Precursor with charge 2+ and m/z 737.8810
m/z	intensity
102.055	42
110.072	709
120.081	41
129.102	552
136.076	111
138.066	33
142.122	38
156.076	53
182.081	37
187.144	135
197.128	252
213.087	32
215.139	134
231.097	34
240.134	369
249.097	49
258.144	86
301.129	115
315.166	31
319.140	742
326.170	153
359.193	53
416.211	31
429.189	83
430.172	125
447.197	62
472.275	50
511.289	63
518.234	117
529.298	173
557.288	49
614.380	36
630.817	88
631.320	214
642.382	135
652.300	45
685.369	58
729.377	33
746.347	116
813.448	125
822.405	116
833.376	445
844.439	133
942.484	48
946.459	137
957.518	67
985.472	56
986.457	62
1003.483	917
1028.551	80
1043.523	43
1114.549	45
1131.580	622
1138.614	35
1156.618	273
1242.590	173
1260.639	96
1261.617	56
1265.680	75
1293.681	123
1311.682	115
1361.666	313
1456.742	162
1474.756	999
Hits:
#1 ITEKGISDLAQHY	99%
PTMs: none
Monoisotopic mass: 1473.7464 Da
Mass error: +0.7 ppm
Cleavages seen: 12 of 12
Protein: T-complex protein 1 subunit gamma (CCT3, P49368)
Taxon: Homo sapiens
Measured neutral mass: 1473.747 Da
Residues the ladder does not order: none
Peak annotations:
imm E	102.055
imm H	110.072
imm Y	136.076
y1	182.081
a2	187.144
b2-H2O	197.128
int(TE-H2O)	213.087
b2	215.139
int(TE)	231.097
int(EK-H2O)	240.134
int(EK)	258.144
y2-H2O	301.129
int(EKG)	315.166
y2	319.140
b3-H2O	326.170
int(TEK)	359.193
int(TEKG)	416.211
y3-H2O	429.189
y3-NH3	430.172
y3	447.197
b4	472.275
b5-H2O	511.289
y4	518.234
b5	529.298
y10-H2O(2+)	557.288
y11(2+)	630.817
y5	631.320
b6	642.382
parent-NH3(2+)	729.377
y6	746.347
y7	833.376
b8	844.439
y8	946.459
b9	957.518
y9-H2O	985.472
y9-NH3	986.457
y9	1003.483
b10	1028.551
y10-NH3	1114.549
y10	1131.580
b11-H2O	1138.614
b11	1156.618
y11	1260.639
a12	1265.680
b12	1293.681
y12	1361.666
parent	1474.756

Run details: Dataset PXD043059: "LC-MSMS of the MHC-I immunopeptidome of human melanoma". The sample is from Homo sapiens. Sample details: extract: MHC class I immunoprecipitated peptides. Take into account that no protease digestion was applied to these peptides. For these measurements the instrument was orbitrap.